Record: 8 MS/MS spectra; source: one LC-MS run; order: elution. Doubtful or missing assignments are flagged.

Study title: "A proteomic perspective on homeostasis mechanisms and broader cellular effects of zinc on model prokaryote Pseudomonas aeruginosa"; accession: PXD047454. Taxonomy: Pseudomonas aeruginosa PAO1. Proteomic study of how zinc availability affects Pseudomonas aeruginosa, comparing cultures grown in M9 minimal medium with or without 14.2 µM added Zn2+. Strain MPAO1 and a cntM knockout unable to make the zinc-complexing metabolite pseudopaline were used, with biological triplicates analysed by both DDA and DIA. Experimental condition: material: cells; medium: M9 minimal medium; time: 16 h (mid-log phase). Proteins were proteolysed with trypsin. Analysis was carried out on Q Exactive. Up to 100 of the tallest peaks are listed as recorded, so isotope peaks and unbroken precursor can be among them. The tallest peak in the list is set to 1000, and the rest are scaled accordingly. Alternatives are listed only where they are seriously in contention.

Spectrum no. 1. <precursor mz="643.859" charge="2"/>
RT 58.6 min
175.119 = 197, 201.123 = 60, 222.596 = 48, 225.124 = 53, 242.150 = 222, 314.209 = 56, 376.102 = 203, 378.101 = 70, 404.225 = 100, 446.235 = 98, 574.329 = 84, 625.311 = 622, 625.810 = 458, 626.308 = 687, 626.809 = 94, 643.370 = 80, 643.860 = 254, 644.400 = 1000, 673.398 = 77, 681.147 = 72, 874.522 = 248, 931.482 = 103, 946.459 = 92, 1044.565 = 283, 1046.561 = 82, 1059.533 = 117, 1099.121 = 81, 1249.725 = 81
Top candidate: IQLEEVKPSSR selected as M+1, 0.99
Modifications: none | Chemical formula: C55H96N16O19 | Protein match: Probable ATP-binding protein YbiT (PA1964, Q9I2E0) | Neutral mass: 1285.703 Da (M+1 peak) | Residues whose order the peaks leave open: I1-Q2, P8-S10
What each peak is:
y1	175.119
y4	446.235
y5	574.329
y6	673.398
y8	931.482
y9	1044.565
b2	242.150
b2-NH3	225.124

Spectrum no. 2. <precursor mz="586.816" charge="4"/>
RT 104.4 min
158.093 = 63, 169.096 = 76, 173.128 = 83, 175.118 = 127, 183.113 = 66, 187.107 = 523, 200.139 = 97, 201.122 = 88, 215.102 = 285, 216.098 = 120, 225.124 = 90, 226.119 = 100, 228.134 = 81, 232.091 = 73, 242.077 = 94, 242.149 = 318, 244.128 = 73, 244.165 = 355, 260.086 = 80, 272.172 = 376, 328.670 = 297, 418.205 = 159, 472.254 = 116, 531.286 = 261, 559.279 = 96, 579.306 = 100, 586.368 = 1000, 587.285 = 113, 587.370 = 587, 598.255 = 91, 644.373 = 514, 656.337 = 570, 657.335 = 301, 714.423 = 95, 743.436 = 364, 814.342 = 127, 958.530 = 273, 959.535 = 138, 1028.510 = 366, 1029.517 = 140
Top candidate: QAFASLLAGERGEQAAVLLDQR selected as M+1, 0.60
Neutral mass: 2343.235 Da (M+1 peak)
What each peak is:
y1	175.118
y4	531.286
y5	644.373
y6	743.436
b4	418.205
y1-NH3	158.093
int(LAG)	242.149

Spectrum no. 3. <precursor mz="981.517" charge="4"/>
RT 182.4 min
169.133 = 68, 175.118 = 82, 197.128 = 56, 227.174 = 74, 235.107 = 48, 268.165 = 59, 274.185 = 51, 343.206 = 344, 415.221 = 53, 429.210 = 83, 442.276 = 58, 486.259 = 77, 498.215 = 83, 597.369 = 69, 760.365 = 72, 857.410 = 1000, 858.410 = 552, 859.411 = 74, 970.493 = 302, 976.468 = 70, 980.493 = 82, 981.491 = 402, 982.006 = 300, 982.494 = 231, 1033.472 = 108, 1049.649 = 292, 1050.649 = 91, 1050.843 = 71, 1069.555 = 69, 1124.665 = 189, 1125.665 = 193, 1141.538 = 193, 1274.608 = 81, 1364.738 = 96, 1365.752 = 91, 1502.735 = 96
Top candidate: IAITEANKLGIPVIGVVDTNSSPEGVDYVIPGNDDAIR selected as M+1, 0.60
Neutral mass: 3922.039 Da (M+1 peak)
What each peak is:
y1	175.118
y8	857.410
y8²⁺	429.210
y9	970.493
y10	1069.555
b11	1124.665
int(PV-CO)	169.133
int(PV)	197.128
int(GIP)	268.165
int(AITE)	415.221
int(PEGVD)	498.215
y8 isotope	858.410
y8 2nd isotope	859.411
b11 isotope	1125.665

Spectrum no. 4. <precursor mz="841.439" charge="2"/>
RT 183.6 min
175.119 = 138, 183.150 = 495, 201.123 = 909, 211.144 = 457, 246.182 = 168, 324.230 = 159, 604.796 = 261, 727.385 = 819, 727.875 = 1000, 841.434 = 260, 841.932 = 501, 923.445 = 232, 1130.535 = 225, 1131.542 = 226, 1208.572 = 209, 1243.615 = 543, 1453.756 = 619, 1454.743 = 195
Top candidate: EVPLLADYLDGVEVK plus a sodium ion in place of a proton (+21.982 Da), site not determined, 0.40
Neutral mass: 1680.863 Da
What each peak is:
y2	246.182
y10	1130.535
y11	1243.615
y13	1453.756
y13²⁺	727.385
b8	923.445
b11	1208.572
a2	201.123
p²⁺	841.434
int(PL-CO)	183.150
int(PL)	211.144
int(PLL)	324.230
p²⁺ isotope	841.932
y10 isotope	1131.542

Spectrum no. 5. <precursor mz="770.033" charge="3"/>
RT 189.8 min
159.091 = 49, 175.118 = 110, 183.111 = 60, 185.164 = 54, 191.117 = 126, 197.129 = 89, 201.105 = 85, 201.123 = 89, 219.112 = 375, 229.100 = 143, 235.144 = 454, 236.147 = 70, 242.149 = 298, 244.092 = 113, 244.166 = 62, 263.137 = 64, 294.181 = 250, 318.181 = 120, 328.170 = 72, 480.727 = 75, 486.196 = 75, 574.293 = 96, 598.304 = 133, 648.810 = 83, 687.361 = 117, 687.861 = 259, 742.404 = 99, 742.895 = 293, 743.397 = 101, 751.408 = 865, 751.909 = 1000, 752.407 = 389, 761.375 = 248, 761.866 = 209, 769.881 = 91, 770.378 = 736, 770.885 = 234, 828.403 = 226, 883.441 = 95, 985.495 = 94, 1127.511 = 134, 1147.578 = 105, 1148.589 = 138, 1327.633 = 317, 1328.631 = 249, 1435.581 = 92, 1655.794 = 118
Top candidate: VYGADFPMVTVEDWVHSQAR selected as M+1, 0.90
Modifications: none | Chemical formula: C104H151N27O31S | Protein match: Homoserine O-succinyltransferase (metXS, P57714) | Neutral mass: 2307.077 Da (M+1 peak) | Residues whose order the peaks leave open: V1-Y2, G3-V9, T10-V11, E12-D13, W14-V15, H16-A19
What each peak is:
y1	175.118
y5	598.304
y7	883.441
y9	1127.511
y11	1327.633
b2	263.137
a2	235.144
imm. W	159.091
a2 isotope	236.147
y11 isotope	1328.631

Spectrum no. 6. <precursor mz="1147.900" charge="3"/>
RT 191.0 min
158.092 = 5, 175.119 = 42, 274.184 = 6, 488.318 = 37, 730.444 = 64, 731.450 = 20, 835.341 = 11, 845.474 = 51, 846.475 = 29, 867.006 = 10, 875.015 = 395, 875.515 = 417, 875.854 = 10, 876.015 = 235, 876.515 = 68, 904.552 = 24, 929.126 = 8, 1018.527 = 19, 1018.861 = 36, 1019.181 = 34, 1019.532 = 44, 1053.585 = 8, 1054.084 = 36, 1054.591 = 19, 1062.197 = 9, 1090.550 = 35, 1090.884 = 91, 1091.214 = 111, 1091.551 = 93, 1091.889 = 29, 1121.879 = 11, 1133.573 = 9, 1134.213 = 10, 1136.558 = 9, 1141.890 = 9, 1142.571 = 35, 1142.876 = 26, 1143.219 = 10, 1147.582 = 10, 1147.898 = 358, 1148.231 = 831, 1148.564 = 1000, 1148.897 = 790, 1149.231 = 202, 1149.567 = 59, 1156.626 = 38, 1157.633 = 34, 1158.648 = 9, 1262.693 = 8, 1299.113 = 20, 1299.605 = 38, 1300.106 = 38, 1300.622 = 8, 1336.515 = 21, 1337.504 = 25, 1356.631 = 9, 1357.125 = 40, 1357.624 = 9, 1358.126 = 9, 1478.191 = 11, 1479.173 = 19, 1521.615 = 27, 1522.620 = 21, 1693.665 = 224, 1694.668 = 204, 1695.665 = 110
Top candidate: GDSEPVVEEQEDEIDPILLRPVDDLELTVR + a sodium ion in place of a proton (+21.982 Da) (site open), 0.40
Neutral mass: 3440.678 Da
What each peak is:
y1	175.119
y2	274.184
y4	488.318
y6	730.444
y7	845.474
y10	1156.626
y15²⁺	875.015
y18²⁺	1053.585
b8	835.341
b12	1336.515
b15	1693.665
b23²⁺	1299.113
b24²⁺	1356.631
y1-NH3	158.092
p-H2O³⁺	1141.890
p³⁺	1147.898
y6 isotope	731.450
y7 isotope	846.475
y15²⁺ isotope	875.515
y15²⁺ 2nd isotope	876.015
y15²⁺ 3rd isotope	876.515
p³⁺ isotope	1148.231
p³⁺ 2nd isotope	1148.564
p³⁺ 3rd isotope	1148.897
y10 isotope	1157.633
b23²⁺ isotope	1299.605
b23²⁺ 2nd isotope	1300.106
b15 isotope	1694.668
b15 2nd isotope	1695.665

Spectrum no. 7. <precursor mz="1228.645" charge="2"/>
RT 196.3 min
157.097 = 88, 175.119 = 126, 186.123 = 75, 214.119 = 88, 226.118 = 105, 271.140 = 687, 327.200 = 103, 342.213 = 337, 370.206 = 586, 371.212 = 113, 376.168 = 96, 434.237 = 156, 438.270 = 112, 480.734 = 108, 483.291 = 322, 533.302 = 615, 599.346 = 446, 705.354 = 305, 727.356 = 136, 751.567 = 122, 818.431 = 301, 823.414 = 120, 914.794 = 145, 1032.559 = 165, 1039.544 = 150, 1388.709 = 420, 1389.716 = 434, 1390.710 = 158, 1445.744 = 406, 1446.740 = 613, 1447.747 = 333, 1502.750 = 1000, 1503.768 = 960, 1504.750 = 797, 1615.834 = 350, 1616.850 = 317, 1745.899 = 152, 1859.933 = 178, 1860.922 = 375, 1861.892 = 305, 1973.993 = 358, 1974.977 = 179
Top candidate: GVNVILDELGGPQMTLLGDVSATR selected as M+1, 0.99
Modifications: none | Chemical formula: C105H179N29O36S | Protein match: Probable oxidoreductase (PA2491, Q9I0Z1) | Neutral mass: 2455.275 Da (M+1 peak) | Residues whose order the peaks leave open: G1-V2, D7-E8, P12-M14, T15-L16, G18-D19, S21-T23
What each peak is:
y1	175.119
y4	434.237
y5	533.302
y7	705.354
y8	818.431
y10	1032.559
y13	1388.709
y14	1445.744
y15	1502.750
y16	1615.834
y18	1859.933
b2	157.097
b3	271.140
b4	370.206
b5	483.291
b8-NH3	823.414
a4	342.213
int(VN-CO)	186.123
int(VN)	214.119
int(PQ)	226.118
int(NVI)	327.200
b4 isotope	371.212
y13 isotope	1389.716
y13 2nd isotope	1390.710
y14 isotope	1446.740
y14 2nd isotope	1447.747
y16 isotope	1616.850
y18 isotope	1860.922

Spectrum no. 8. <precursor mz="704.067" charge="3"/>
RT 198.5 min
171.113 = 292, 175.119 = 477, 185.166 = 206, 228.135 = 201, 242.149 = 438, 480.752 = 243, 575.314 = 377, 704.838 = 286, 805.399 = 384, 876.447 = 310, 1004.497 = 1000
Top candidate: VAAIIGAVAGGLLGAATEEGLTR, 0.90
Modifications: none | Chemical formula: C92H160N26O30 | Protein match: Glycine zipper 2TM domain-containing protein (PA1053, Q9I4S1) | Neutral mass: 2109.179 Da | Residues whose order the peaks leave open: V1-A2, I4-L13, G14-A15, T17-E18, E19-T22
What each peak is:
y1	175.119
y5	575.314
y7	805.399
y8	876.447
y10	1004.497
b2	171.113
b3	242.149
int(GAV)	228.135